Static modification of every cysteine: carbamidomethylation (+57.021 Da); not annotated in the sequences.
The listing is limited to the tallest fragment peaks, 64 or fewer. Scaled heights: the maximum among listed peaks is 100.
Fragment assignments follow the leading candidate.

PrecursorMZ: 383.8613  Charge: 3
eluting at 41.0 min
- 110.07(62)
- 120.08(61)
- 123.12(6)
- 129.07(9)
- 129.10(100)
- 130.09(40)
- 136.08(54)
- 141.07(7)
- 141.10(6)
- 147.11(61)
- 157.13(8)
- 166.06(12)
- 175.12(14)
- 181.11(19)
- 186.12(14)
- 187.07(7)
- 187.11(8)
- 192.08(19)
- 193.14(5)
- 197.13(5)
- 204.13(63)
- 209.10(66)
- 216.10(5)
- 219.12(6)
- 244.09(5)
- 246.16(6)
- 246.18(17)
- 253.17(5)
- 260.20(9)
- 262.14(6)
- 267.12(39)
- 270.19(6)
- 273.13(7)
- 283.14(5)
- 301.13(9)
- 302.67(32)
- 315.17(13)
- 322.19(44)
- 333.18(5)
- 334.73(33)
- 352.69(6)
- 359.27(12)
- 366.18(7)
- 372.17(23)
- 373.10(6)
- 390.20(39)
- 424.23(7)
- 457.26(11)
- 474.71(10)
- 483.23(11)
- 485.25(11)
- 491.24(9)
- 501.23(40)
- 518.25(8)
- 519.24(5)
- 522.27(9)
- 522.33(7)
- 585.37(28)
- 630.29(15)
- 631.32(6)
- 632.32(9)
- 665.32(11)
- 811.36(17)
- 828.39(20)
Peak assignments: y1-H2O (129.10), internal AH (209.10), y2 (204.13), Imm-H (110.07), Imm-F (120.08), y1 (147.11), Imm-Y (136.08), b3 (322.19), y5-NH3 (501.23), y1-NH3 (130.09), y4 (390.20), internal AHY (372.17), y7 (828.39), internal AH-CO (181.11), y7-NH3 (811.36), y2-H2O (186.12), y3-H2O (315.17), y6 (665.32), b4 (485.25), y8²⁺ (483.23), a4 (457.26), y8-NH3²⁺ (474.71), internal HY (301.13), b5 (632.32), y2-NH3 (187.11), a2 (157.13), y5 (518.25), internal HY-CO (273.13), internal GE (187.07), y3 (333.18), internal GEG (244.09)
Top candidate: LAHYFQGEGK 0.99
PTMs: none
Theoretical neutral mass: 1148.5615 Da
Backbone bonds with an ion: 8 of 9
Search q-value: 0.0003
Order not fixed by the main ion series: L1-A2

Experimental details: Digestion was done with trypsin. Measured on Orbitrap Exploris 480 (HCD).